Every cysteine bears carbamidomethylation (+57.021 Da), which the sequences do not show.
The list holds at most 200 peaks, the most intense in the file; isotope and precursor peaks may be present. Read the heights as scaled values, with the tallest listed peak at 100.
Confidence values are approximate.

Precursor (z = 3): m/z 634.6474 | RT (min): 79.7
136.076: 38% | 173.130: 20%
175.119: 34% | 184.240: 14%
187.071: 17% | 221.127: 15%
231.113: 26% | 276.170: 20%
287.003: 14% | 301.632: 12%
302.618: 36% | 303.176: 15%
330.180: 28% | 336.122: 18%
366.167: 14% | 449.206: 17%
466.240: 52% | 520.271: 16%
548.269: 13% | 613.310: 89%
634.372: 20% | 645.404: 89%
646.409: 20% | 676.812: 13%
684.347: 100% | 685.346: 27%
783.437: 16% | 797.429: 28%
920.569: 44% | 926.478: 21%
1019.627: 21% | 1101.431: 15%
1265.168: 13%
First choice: VDGYILEGEELAFYQR [confident]
Molecular formula: C87H128N20O28
Bond coverage: 8 of 15
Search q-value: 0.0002
Protein's organism: Aspergillus brasiliensis
Precursor neutral mass: 1900.920 Da
Peak labels:
y_5 684.347
y_4 613.310
y_3 466.240
Y immonium 136.076
y_1 175.119
y_6 797.429
y_5 13C 685.346
y_7 926.478
int DGY 336.122
int EG 187.071
int DGYI 449.206
y_2 303.176
b_5 548.269

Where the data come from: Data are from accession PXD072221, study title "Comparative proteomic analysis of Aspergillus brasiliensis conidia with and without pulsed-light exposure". The sample was taken from Aspergillus brasiliensis CBS 101740. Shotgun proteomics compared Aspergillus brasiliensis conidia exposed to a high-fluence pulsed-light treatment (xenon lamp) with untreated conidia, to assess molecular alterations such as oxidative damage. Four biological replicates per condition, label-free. The sample: strain: CBS 101740; material: conidia; treatment: untreated control; dose: 0 J/cm2. Digestion enzyme: trypsin. Note that the instrument was Q Exactive HF.